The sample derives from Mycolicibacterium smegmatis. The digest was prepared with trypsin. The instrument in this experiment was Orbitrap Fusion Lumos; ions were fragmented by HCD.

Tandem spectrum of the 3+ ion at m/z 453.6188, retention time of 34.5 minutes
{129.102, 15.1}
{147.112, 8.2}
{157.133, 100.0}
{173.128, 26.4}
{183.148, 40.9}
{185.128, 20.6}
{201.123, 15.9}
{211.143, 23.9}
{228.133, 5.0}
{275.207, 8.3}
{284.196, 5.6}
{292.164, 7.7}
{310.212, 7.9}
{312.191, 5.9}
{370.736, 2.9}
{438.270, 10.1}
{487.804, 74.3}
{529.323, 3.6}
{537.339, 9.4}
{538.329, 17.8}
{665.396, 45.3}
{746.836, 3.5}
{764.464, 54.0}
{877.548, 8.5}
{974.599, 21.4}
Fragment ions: {"129.102": "y1-H2O", "147.112": "y1", "157.133": "a2", "173.128": "internal VT-CO", "183.148": "internal PI-CO", "185.128": "b2", "201.123": "internal VT", "211.143": "internal PI", "228.133": "internal VGA", "275.207": "y2", "284.196": "b3", "292.164": "internal YK", "310.212": "internal PIV", "312.191": "internal TPI", "438.270": "y3", "487.804": "y9++", "529.323": "y10-H2O++", "537.339": "y4", "538.329": "y10++", "665.396": "y6", "764.464": "y7", "877.548": "y8", "974.599": "y9"}
Candidate sequences:
#1 AIVTPIVGAVYKK - 0.99
Mods: none | Monoisotopic mass: 1357.8333 Da | Precursor error: +0.9 ppm | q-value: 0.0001 | Neutral mass: 1357.835 Da